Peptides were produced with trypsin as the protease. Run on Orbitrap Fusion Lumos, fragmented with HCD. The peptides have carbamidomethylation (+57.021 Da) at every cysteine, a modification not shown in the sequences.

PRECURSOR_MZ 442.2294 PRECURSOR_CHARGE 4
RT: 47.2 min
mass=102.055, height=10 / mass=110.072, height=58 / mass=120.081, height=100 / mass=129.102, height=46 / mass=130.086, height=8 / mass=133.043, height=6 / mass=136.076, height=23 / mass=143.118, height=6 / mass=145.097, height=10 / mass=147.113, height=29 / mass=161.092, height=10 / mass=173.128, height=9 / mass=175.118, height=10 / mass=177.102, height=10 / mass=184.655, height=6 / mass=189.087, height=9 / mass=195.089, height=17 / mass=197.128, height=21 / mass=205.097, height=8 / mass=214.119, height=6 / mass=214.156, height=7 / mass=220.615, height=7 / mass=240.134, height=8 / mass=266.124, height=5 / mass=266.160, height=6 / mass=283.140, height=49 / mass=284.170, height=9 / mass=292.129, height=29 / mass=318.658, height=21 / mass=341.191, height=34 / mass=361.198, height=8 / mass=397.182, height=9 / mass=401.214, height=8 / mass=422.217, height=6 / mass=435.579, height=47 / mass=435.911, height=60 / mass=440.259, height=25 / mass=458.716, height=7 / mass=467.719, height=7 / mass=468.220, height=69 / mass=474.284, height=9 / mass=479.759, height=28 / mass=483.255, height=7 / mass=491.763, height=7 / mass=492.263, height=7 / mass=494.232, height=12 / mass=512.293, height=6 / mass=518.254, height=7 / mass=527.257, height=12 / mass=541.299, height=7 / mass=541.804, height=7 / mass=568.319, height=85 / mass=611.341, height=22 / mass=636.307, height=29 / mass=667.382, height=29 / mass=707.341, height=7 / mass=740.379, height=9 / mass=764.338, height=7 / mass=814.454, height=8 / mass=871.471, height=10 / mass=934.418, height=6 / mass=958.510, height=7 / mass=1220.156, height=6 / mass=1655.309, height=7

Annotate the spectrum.
* 147.113 = y1 +K
* 284.170 = y2 +H
* 341.191 = y3 +G
* 440.259 = y4 +V
* 568.319 = y6 +GA
* 667.382 = y7 +V
* 814.454 = y8 +F
* 871.471 = y9 +G
* 958.510 = y10 +S
* 479.759 = y10^2
* 401.214 = y13^3 +AAT
* 189.087 = b2 +TS
* 397.182 = b4 +HA
* 468.220 = b5 +A
* 283.140 = b6^2 +P
* 636.307 = b7 +A
* 318.658 = b7^2
* 707.341 = b8 +A
* 129.102 = y1-H2O
* 130.086 = y1-NH3
* 266.160 = y2-H2O
* 467.719 = b11-H2O^2
* 161.092 = a2
* 177.102 = int GF-CO
* 195.089 = int GH
* 205.097 = int GF
* 240.134 = int AAP
* 292.129 = int SGF
* 110.072 = H immonium
* 120.081 = F immonium

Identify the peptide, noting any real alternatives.
TSHAAPAATSGFVGAVGHK (confidence 99%)

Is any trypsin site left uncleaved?
No site was missed.

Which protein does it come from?
Peroxisomal multifunctional enzyme type 2 (Hsd17b4, P51660), residues 312 to 330.